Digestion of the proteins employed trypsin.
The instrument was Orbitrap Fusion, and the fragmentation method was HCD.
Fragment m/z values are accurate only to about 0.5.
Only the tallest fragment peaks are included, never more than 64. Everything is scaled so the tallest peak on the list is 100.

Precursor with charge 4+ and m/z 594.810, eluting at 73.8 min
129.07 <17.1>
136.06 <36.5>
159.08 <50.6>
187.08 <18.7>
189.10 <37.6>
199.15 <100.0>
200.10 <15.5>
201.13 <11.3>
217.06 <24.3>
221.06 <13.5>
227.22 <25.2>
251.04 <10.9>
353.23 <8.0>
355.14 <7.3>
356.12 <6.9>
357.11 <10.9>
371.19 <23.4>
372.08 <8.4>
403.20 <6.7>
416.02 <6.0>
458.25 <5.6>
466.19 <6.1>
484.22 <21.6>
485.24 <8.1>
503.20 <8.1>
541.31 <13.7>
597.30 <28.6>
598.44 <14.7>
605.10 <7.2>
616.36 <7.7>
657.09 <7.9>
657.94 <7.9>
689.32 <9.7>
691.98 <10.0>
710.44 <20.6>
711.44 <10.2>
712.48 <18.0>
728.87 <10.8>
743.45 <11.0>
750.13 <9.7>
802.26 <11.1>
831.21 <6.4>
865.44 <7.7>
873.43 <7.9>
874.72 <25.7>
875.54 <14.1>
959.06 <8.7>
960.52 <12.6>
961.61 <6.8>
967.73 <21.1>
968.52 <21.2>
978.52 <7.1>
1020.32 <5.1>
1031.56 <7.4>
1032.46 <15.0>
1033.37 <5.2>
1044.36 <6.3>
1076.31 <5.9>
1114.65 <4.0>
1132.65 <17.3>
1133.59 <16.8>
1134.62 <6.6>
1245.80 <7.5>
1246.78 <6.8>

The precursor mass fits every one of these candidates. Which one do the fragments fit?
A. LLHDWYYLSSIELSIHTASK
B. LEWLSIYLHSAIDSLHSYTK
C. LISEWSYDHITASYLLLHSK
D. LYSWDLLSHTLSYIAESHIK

C. A count of matched b and y ions gives 4 for A, 6 for B, 18 for C and 5 for D.

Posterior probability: 0.99
Labelled peaks: y1-H2O (129.07) | imm. Y (136.06) | imm. W (159.08) | a2 (199.15) | y2-NH3 (217.06) | b2 (227.22) | y3-H2O (353.23) | y3 (371.19) | y3 isotope (372.08) | y11+++ (416.02) | y4-H2O (466.19) | y4 (484.22) | y4 isotope (485.24) | y5 (597.30) | y5 isotope (598.44) | y12++ (691.98) | y6 (710.44) | y6 isotope (711.44) | b13-H2O++ (743.45) | y14++ (831.21) | y15-H2O++ (865.44) | y7 (873.43) | y15++ (874.72) | y8 (960.52) | y8 isotope (961.61) | y16++ (967.73) | y9 (1031.56) | y17++ (1032.46) | y10-H2O (1114.65) | y10 (1132.65) | y11 (1245.80) | y11 isotope (1246.78)